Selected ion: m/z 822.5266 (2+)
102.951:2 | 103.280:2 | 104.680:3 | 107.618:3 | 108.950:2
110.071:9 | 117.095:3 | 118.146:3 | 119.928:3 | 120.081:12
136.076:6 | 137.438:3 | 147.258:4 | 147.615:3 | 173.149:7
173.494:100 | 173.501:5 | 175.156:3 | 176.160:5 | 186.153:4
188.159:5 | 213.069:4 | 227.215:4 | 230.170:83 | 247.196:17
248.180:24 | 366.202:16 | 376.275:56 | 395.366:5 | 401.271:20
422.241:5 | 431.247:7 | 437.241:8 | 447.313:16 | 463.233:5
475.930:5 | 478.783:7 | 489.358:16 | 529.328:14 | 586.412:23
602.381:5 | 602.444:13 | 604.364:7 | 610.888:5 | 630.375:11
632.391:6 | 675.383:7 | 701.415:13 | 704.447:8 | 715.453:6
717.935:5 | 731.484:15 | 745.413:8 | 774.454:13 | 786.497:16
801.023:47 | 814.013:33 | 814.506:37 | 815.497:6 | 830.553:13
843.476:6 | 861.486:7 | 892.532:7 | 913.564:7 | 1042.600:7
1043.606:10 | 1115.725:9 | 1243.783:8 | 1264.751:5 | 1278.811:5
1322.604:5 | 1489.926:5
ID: [+229.1629]-LNMILVQ[+0.9840]ILK[+229.1629]
Chance of being right: 99%
Runners-up: none in contention
Mods: a TMT 6/10/11-plex tag on the N-terminus, deamidation on Q7 and a TMT 6/10/11-plex tag on K10; Chemical formula: C71[13C]8H140N14[15N]2O18S; Calculated mass: 1643.0461 Da; Matched intensity: 33%; Bonds covered: 6 of 9; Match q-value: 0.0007; Source protein: Exportin-1 (XPO1, A0A218PI30); Taxon: Sus scrofa; Stretches of unproven order: L1-I4
What each peak is:
- 376.28: y1+
- 489.36: y2+
- 602.44: y3+
- 731.48: y4+
- 830.55: y5+
- 701.42: b4+
- 814.51: b5+
- 913.56: b6+
- 1042.60: b7+
- 814.01: prec-NH3++
- 230.17: whole tag

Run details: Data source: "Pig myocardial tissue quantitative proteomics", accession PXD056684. This one is from Sus scrofa domesticus. The study asks how low cumulative doses of doxorubicin affect the myocardium of pigs with pre-existing left ventricular pressure overload from aortic banding. Sixteen pigs were split into control, doxorubicin, banding and banding plus doxorubicin groups, and the heart tissue was analysed by TMT10plex quantitative proteomics, with groups mixed within each multiplex run. The sample: strain: Large White; material: myocardial tissue. For digestion, trypsin was used. The fragmentation method was HCD, and the measurements were made on Orbitrap Fusion.